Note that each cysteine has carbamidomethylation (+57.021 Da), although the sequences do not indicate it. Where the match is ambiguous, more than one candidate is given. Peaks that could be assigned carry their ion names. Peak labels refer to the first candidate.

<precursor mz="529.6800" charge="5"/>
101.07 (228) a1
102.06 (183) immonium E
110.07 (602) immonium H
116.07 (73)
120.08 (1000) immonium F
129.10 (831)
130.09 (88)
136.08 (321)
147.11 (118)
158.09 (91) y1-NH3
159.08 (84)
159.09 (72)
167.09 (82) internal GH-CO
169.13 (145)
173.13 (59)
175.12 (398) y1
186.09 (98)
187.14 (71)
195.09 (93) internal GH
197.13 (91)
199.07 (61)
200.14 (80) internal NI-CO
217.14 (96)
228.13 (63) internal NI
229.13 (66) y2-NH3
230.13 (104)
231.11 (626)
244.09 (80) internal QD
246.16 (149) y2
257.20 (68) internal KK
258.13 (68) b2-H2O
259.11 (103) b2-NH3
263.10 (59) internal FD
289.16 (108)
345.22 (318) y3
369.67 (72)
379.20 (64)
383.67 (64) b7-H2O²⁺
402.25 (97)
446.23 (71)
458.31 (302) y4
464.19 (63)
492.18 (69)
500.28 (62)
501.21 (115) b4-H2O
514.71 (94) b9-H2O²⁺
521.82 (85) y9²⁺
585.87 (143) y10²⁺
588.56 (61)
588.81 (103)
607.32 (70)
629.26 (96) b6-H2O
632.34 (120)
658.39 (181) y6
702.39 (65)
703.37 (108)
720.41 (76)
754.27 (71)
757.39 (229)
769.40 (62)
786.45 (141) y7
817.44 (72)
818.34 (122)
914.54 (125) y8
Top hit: QFQDAGHFDAENIKKKQEALVAR with an M+1 precursor
Conf.: very likely
Monoisotopic mass: 2642.3565 Da
Matched intensity: 52%
Backbone bonds with an ion: 9 of 22
Organism: Homo sapiens
Residues the ladder does not order: Q1-I13, E18-A19

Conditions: The biological material was derived from Homo sapiens. Experimental condition: material: peripheral blood mononuclear cells; treatment: inflammatory stimulation; extract: nuclear proteins; method: Q Exactive LC-MS/MS. Digestion was done with trypsin. Peptides were fragmented with HCD.